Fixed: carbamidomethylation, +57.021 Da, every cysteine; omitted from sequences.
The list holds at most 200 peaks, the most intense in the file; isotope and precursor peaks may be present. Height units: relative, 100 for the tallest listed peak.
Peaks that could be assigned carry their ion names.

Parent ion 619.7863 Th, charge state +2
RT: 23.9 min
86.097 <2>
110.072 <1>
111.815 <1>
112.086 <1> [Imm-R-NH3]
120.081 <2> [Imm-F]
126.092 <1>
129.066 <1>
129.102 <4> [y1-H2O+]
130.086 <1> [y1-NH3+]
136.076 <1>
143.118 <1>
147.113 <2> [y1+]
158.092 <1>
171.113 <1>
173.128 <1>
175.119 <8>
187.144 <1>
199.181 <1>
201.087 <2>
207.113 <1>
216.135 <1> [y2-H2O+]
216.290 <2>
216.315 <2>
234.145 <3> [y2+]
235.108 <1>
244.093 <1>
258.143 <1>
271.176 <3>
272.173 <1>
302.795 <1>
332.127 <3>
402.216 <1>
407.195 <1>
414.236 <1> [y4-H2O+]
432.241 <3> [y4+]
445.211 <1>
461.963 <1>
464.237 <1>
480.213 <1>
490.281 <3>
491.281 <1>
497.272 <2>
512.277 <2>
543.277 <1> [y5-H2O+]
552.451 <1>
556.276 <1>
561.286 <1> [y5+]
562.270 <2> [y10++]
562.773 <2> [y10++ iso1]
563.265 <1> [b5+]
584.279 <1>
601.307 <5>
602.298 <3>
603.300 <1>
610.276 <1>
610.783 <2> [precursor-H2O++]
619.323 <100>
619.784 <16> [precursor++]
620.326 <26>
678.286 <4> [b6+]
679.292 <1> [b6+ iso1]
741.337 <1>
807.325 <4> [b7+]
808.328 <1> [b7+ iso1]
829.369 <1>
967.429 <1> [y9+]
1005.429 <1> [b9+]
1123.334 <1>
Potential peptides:
#1 DRGSFDEPTSK (99%)
Precursor mass error: +0.4 ppm; Matched intensity: 22%; Bond coverage: 7 of 10; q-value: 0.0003; Protein match: cGMP-dependent protein kinase 2 (Prkg2, Q61410); Neutral mass: 1237.558 Da; Residues the ladder does not order: G3-F5, P8-T9

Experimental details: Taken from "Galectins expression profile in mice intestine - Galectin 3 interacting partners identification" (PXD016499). The material is from Mus musculus. Jejunum enterocyte lysates (Triton X-100/NP40); lactose-agarose pull-down with on-bead trypsin/LysC digestion, or Gal3-His Ni-NTA pull-down, SDS-PAGE band, in-gel digestion, StageTip desalting; nanoLC-MS/MS on Q Exactive HF-X or Orbitrap Fusion. Recorded for this sample: strain: C57BL/6; material: jejunum enterocytes. The proteins were cleaved with trypsin. Fragmentation mode: HCD.